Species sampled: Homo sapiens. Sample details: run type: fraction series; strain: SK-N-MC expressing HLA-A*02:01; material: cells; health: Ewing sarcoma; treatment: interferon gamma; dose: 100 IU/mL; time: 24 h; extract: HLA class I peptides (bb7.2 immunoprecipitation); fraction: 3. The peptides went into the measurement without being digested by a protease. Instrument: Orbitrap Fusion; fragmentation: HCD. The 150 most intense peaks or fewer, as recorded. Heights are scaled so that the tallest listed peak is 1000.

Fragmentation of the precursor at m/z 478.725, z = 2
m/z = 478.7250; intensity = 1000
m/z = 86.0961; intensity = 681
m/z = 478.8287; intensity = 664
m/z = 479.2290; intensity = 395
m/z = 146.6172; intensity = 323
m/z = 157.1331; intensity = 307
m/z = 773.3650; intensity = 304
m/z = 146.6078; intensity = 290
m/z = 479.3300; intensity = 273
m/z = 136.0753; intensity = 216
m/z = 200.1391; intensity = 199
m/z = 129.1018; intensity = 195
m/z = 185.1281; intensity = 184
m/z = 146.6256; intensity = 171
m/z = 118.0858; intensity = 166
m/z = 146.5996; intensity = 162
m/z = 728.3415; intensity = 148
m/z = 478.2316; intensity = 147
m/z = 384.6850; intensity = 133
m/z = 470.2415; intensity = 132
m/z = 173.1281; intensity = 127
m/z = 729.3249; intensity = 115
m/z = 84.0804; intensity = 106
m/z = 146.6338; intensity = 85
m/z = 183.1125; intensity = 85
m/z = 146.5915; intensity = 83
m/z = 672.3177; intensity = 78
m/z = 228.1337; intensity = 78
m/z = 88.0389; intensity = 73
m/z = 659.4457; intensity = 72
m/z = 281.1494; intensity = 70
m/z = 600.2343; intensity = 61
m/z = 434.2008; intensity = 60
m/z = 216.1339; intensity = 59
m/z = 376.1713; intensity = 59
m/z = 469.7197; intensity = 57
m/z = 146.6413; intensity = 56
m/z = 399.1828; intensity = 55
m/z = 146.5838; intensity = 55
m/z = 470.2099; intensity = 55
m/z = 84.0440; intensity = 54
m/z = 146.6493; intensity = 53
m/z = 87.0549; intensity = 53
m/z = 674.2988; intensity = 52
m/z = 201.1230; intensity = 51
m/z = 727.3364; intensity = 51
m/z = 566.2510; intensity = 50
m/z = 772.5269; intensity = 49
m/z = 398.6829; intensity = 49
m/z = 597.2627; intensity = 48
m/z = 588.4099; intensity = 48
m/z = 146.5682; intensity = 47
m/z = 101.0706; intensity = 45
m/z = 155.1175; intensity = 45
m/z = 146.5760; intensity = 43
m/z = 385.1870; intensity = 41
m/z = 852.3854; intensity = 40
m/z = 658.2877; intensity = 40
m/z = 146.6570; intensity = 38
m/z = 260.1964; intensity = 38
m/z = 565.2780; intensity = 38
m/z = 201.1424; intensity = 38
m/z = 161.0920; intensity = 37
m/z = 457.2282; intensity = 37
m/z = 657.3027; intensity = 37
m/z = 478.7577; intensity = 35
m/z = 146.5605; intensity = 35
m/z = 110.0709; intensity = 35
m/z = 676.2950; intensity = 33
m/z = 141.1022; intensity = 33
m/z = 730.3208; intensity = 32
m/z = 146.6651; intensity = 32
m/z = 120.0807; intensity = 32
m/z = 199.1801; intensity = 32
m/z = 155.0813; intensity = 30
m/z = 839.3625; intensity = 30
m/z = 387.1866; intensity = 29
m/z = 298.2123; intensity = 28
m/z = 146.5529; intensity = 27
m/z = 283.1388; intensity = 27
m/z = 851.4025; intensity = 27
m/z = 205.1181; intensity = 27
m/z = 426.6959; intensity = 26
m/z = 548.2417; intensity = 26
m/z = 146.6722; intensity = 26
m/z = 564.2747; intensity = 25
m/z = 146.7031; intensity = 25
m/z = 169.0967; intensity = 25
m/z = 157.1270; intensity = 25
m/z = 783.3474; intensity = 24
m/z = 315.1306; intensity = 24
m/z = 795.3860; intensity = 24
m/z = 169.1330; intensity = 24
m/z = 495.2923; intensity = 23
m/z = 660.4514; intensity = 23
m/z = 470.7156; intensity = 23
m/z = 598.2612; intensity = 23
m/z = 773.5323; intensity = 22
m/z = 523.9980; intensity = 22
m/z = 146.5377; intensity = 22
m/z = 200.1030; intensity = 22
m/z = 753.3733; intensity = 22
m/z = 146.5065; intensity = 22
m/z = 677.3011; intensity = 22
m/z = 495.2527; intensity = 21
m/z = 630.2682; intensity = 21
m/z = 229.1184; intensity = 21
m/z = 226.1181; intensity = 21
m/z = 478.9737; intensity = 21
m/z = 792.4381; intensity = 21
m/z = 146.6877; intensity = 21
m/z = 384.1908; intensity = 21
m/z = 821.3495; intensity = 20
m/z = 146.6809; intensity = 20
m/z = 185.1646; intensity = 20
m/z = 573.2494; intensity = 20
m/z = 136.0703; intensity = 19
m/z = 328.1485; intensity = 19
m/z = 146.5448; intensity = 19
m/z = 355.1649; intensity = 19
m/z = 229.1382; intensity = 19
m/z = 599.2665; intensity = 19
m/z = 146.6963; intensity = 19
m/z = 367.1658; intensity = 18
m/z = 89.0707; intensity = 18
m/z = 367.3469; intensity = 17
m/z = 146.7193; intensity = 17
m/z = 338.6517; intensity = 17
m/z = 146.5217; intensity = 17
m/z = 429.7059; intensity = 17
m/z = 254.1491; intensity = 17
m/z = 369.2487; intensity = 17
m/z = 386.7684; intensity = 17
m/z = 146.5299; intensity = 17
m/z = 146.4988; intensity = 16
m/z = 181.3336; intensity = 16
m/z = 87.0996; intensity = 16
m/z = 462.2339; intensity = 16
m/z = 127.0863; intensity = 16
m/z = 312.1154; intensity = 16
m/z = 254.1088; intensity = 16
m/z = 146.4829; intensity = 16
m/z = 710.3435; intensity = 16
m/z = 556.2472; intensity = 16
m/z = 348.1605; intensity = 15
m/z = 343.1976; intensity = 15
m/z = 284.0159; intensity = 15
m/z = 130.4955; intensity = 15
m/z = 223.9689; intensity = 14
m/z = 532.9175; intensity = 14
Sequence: SIAEM[Oxidation]GAYV - fairly high, 95%
Modified residues: oxidation on M5; Chemical formula: C41H65N9O15S; Intensity explained: 27%; Bond coverage: 5 of 8; Organism: Homo sapiens
Fragment assignments: 478.7250 (p²⁺) | 86.0961 (L/I immonium) | 136.0753 (Y immonium) | 118.0858 (y1) | 173.1281 (a2) | 183.1125 (b2-H2O) | 281.1494 (y2) | 469.7197 (p-H2O²⁺) | 470.2099 (p-NH3²⁺) | 84.0440 (E-H2O immonium) | 201.1230 (b2) | 658.2877 (b7-H2O) | 676.2950 (b7) | 839.3625 (b8) | 851.4025 (y8-H2O) | 548.2417 (b5) | 470.7156 (p-NH3²⁺ 13C) | 677.3011 (b7 13C) | 821.3495 (b8-H2O) | 254.1491 (b3-H2O) | 87.0996 (L/I immonium 13C) | 556.2472 (y5)